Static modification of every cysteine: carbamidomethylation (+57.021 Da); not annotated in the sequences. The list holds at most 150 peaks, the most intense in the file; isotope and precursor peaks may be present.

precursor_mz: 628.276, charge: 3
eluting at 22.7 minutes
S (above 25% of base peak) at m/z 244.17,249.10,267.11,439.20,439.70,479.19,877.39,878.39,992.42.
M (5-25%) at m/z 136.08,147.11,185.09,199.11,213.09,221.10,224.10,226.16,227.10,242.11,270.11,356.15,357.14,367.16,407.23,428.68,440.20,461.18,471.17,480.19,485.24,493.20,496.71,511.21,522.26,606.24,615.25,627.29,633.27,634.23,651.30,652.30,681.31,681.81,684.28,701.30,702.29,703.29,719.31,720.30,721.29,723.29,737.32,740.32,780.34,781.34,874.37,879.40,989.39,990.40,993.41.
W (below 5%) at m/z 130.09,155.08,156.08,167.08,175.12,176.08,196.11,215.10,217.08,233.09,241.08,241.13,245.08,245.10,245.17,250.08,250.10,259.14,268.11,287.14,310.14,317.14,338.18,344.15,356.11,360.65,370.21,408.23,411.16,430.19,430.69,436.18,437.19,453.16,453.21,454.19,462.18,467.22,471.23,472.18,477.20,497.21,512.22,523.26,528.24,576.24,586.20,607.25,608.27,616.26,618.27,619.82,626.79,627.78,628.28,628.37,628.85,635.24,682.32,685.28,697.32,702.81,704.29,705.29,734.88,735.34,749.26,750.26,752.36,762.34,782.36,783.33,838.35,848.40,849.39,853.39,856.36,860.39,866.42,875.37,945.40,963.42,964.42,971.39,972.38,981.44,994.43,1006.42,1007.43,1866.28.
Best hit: EHPDPGSK(carb)DPEEDYPK - 0.99
Modifications: carbamylation on K8 | Matched intensity: 75% | Bond coverage: 13 of 15 | Protein's organism: Homo sapiens | Neutral mass: 1881.806 Da | Order not shown by the fragments: E1-H2, P3-D4
Ions assigned:
m/z 130.09: y1-NH3+
m/z 136.08: Y immonium
m/z 147.11: y1+
m/z 155.08: int PG
m/z 185.09: int PD-CO
m/z 199.11: int PE-CO
m/z 213.09: int PD
m/z 217.08: int ED-CO
m/z 224.10: int PGS-H2O
m/z 226.16: y2-H2O+
m/z 227.10: int PE
m/z 241.13: int SK(carb)-H2O
m/z 242.11: int PGS
m/z 244.17: y2+
m/z 245.08: int ED
m/z 245.17: y2+ isotope
m/z 249.10: b2-H2O+
m/z 250.10: b2-H2O+ isotope
m/z 259.14: int SK(carb)
m/z 267.11: b2+
m/z 268.11: b2+ isotope
m/z 270.11: int DPG
m/z 287.14: int K(carb)D
m/z 310.14: int PDP
m/z 317.14: b6++
m/z 356.15: int PEE
m/z 357.14: int DPGS
m/z 360.65: b7++
m/z 367.16: int PDPG
m/z 407.23: y3+
m/z 408.23: y3+ isotope
m/z 430.19: y7-H2O++
m/z 430.69: y7-H2O++ isotope
m/z 437.19: b8-H2O++
m/z 439.20: y7++
m/z 439.70: y7++ isotope
m/z 440.20: y7++ 2nd isotope
m/z 454.19: int PDPGS
m/z 461.18: b4-H2O+
m/z 462.18: b4-H2O+ isotope
m/z 471.17: int DPEE
m/z 472.18: int DPEE isotope
m/z 479.19: b4+
m/z 480.19: b4+ isotope
m/z 496.71: y8++
m/z 497.21: y8++ isotope
m/z 522.26: y4+
m/z 523.26: y4+ isotope
m/z 528.24: int PGSK(carb)D
m/z 576.24: b5+
m/z 615.25: b6-H2O+
m/z 616.26: b6-H2O+ isotope
m/z 628.28: prec+++
m/z 633.27: b6+
m/z 634.23: int PEEDY
m/z 635.24: int PEEDY isotope
m/z 651.30: y5+
m/z 652.30: y5+ isotope
m/z 702.29: b7-H2O+
m/z 702.81: y12++
m/z 703.29: b7-H2O+ isotope
m/z 720.30: b7+
m/z 721.29: b7+ isotope
m/z 762.34: y6-H2O+
m/z 780.34: y6+
m/z 781.34: y6+ isotope
m/z 874.37: b8-NH3+
m/z 875.37: b8-NH3+ isotope
m/z 877.39: y7+
m/z 878.39: y7+ isotope
m/z 879.40: y7+ 2nd isotope
m/z 989.39: b9-NH3+
m/z 990.40: b9-NH3+ isotope
m/z 992.42: y8+
m/z 993.41: y8+ isotope
m/z 1006.42: b9+

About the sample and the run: In terms of species, the sample is from Homo sapiens. Recorded for this sample: strain: LoVo. enzyme=trypsin. Fragmentation method: HCD.